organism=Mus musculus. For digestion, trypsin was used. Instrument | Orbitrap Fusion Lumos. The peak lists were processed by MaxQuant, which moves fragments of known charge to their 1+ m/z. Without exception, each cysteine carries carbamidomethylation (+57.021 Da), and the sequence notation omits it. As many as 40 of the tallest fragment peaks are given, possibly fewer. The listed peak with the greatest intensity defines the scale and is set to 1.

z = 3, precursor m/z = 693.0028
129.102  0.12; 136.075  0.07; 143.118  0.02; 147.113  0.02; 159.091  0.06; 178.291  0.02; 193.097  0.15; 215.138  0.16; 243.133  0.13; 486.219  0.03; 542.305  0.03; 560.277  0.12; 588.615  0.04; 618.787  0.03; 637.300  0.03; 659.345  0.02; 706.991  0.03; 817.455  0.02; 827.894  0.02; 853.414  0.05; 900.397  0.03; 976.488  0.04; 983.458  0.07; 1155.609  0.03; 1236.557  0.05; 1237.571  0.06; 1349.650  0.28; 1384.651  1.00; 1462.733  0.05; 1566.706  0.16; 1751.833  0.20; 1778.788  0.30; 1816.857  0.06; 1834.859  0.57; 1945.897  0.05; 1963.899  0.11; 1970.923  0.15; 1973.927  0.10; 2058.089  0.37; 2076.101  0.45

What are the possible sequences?
LEEDQIIMEDQNCKLAK, probability 99%

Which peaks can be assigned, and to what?
y1-H2O (129.10); y1 (147.11); a2 (215.14); b2 (243.13); internal EDQI (486.22); y10 2+ (618.79); y14 2+ (853.41); y8 (976.49); y10 (1236.56); y11 (1349.65); y12 (1462.73); y15-H2O (1816.86); y15 (1834.86); y16-H2O (1945.90); y16 (1963.90)

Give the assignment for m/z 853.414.
What appears at m/z 853.414 is y14 2+, namely the last 14 residues (DQIIMEDQNCKLAK), charge 2+.

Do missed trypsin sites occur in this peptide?
1, C-terminal to K14.

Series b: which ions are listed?
b2.